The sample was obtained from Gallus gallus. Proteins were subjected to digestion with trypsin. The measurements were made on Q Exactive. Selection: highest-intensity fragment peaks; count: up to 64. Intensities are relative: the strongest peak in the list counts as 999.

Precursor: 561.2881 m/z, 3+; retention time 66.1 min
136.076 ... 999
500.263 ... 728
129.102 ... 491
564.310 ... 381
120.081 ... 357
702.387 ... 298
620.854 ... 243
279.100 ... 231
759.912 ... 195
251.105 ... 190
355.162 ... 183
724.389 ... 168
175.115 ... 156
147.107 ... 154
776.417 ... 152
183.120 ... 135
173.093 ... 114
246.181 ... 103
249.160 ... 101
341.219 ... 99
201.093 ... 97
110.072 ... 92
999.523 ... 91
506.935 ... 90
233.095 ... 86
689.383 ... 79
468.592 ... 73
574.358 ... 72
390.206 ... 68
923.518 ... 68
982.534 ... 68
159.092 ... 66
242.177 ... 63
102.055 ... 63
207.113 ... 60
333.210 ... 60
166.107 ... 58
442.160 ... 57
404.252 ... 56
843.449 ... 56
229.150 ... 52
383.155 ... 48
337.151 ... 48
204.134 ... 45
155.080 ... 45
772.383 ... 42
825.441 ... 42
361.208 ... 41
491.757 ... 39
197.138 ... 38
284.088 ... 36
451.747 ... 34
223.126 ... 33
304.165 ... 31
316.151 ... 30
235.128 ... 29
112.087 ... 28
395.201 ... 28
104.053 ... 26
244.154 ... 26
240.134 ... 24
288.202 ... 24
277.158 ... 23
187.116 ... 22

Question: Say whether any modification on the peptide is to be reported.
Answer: No.

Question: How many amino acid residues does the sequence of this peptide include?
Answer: Peptide length = 13 residues.

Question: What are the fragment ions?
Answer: y6^2 395.201, y8 +PI 999.523, y8^2 500.263, y9^2 +K 564.310, y10^2 +L 620.854, y11^2 +Y 702.387, y11^3 468.592, y12^2 +D 759.912, y12^3 506.935, b2 +YD 279.100, b3 +Y 442.160, y8-NH3^2 491.757, a2 251.105, Imm-E 102.055, Imm-R-NH3 112.087, Imm-Y 136.076

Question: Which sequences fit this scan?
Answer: {"YDYLKPIAEEERR": 0.99}